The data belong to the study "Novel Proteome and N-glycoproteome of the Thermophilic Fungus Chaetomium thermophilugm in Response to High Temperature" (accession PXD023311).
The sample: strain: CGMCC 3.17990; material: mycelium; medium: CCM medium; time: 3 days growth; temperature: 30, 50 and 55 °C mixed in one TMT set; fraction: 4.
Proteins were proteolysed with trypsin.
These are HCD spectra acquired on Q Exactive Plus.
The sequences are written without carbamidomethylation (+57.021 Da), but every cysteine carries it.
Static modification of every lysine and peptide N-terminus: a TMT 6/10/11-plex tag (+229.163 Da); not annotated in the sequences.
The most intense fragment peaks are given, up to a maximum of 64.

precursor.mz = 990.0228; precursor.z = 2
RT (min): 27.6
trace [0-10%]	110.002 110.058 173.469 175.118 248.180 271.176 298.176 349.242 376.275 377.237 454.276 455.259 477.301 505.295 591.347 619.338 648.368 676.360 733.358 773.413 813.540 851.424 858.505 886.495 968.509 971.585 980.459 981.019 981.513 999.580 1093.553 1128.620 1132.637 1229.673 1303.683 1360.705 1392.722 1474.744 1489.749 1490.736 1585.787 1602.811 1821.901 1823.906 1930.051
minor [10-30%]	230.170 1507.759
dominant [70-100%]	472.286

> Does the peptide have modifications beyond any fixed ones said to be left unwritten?
No, none.

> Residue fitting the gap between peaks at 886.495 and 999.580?
For a gap of 113.085, the match is leucine or isoleucine (L/I), with residue mass 113.084.

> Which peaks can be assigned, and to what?
175.118 = y(1); 230.170 = cleaved tag; 271.176 = y(2)-NH3; 298.176 = internal PSI; 349.242 = a(1); 377.237 = b(1); 454.276 = y(4)-H2O; 455.259 = y(4)-NH3; 472.286 = y(4); 477.301 = a(2); 505.295 = b(2); 591.347 = a(3); 619.338 = b(3); 648.368 = a(4); 676.360 = b(4); 773.413 = b(5); 851.424 = y(7); 858.505 = a(6); 886.495 = b(6); 971.585 = a(7); 980.459 = y(8); 981.019 = parent-H2O++; 981.513 = parent-NH3++; 999.580 = b(7); 1093.553 = y(9); 1128.620 = b(8); 1229.673 = b(9); 1303.683 = y(11); 1360.705 = y(12); 1392.722 = b(10); 1474.744 = y(13); 1489.749 = b(11)-H2O; 1490.736 = b(11)-NH3; 1507.759 = b(11); 1585.787 = y(14)-NH3; 1602.811 = y(14)

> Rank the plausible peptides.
{"FQNGPLLETYDPSIR": "99%"}

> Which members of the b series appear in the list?
b1, b2, b3, b4, b5, b6, b7, b8, b9, b10 and b11.

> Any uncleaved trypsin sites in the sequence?
None present.

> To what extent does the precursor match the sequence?
Computed m/z 990.0254, giving -2.6 ppm error.

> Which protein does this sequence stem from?
Long-chain fatty acid CoA ligase-like protein (CTHT_0008560, G0S032, Chaetomium thermophilum), residues 46 to 60.